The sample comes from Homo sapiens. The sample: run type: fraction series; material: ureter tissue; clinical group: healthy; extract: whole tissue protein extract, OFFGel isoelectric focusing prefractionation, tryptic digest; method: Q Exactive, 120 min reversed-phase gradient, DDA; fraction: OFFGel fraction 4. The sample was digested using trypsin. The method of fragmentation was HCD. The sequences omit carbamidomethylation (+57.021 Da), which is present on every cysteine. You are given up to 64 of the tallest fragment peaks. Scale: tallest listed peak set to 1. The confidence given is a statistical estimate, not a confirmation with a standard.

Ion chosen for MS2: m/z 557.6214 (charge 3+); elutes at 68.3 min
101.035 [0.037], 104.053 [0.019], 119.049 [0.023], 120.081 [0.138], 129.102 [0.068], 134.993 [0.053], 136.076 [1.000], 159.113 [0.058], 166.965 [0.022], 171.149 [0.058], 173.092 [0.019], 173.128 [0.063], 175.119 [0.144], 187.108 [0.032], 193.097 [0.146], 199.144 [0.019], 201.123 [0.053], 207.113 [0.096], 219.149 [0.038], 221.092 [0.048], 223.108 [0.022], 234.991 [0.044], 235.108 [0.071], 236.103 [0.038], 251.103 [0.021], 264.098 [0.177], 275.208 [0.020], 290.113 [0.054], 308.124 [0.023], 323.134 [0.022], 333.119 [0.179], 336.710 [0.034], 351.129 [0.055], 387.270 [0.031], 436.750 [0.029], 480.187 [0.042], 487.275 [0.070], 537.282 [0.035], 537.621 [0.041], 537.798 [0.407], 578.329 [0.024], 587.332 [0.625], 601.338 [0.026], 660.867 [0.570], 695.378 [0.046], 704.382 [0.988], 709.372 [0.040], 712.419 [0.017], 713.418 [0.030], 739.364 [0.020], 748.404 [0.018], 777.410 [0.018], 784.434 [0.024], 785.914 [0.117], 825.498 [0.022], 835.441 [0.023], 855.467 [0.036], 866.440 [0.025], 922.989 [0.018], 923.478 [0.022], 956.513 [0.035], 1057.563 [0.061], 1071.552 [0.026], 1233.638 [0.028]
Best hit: (carb)-GYSFVTTAEREIVR
Est. probability: 0.99
Theoretical neutral mass: 1669.8424 Da
Matched intensity: 82%
Backbone bonds with an ion: 10 of 13
Ions assigned: b1 at 101.035; imm(F) at 120.081; imm(Y) at 136.076; TA internal at 173.092; VT-CO internal at 173.128; y1 at 175.119; VT internal at 201.123; SF-CO internal at 207.113; YS-CO internal at 223.108; SF internal at 235.108; a2 at 236.103; YS internal at 251.103; b2 at 264.098; a3 at 323.134; b3-H2O at 333.119; y5(2+) at 336.710; b3 at 351.129; y3 at 387.270; y7(2+) at 436.750; b4-H2O at 480.187; y8(2+) at 487.275; y9(2+) at 537.798; y10-H2O(2+) at 578.329; y10(2+) at 587.332; y11(2+) at 660.867; y12-H2O(2+) at 695.378; y12(2+) at 704.382; y6-NH3 at 784.434; y13(2+) at 785.914; y7-NH3 at 855.467; y8-NH3 at 956.513; y9-NH3 at 1057.563